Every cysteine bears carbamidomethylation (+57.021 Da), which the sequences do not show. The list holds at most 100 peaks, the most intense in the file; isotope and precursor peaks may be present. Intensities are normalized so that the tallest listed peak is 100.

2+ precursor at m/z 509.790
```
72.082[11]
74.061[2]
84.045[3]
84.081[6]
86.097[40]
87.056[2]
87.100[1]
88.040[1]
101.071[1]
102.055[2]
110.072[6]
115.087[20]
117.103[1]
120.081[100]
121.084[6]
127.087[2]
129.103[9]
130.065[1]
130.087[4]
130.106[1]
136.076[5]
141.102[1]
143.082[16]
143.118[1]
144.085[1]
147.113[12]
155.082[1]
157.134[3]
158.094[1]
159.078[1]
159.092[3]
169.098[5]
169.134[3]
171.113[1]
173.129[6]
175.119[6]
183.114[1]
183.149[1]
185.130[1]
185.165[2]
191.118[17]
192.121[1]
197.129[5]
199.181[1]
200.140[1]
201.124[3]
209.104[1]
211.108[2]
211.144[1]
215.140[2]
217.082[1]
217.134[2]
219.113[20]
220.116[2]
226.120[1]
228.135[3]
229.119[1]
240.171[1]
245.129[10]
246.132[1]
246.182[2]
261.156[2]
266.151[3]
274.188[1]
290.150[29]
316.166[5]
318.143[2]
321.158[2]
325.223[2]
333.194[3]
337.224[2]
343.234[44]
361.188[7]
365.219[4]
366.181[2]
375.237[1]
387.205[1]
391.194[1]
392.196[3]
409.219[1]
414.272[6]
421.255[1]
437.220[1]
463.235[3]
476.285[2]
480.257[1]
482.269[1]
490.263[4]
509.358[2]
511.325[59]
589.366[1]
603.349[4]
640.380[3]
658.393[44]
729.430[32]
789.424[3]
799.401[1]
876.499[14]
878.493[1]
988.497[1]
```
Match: AAFAFPAPVK - high
Modified residues: none | Monoisotopic mass: 1017.5648 Da | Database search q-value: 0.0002 | Precursor neutral mass: 1017.565 Da | Order not fixed by the main ion series: F5-P6
Ion assignments: 147.113 y1, 246.182 y2, 343.234 y3, 414.272 y4, 658.393 y6, 729.430 y7, 365.219 y7^2, 876.499 y8, 143.082 b2, 290.150 b3, 361.188 b4, 129.103 y1-H2O, 130.087 y1-NH3, 325.223 y3-H2O, 115.087 a2, 333.194 a4, 141.102 internal PA-CO, 169.098 internal PA, 169.134 internal PV-CO, 191.118 internal AF-CO, 197.129 internal PV, 217.134 internal FP-CO, 219.113 internal AF, 245.129 internal FP, 266.151 internal PAP, 316.166 internal AFP, 366.181 internal FAF, 387.205 internal AFPA, 437.220 internal AFAF, 463.235 internal FAFP, 72.082 Imm-V, 84.081 Imm-K-NH3, 120.081 Imm-F, 121.084 Imm-F M+1, 130.106 y1-H2O M+1, 144.085 b2 M+1, 192.121 internal AF-CO M+1, 220.116 internal AF M+1, 246.132 internal FP M+1

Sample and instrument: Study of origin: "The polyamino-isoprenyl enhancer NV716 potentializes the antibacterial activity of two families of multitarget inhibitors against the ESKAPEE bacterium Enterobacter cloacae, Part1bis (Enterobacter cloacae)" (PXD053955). Organism(s): Enterobacter cloacae. Sample details: strain: ATCC 23355; material: cell lysate; extract: streptavidin enrichment of click-labelled proteins. Digestion was done with trypsin. Spectrometer: Q Exactive Plus. The peak lists were processed by MaxQuant, which moves fragments of known charge to their 1+ m/z.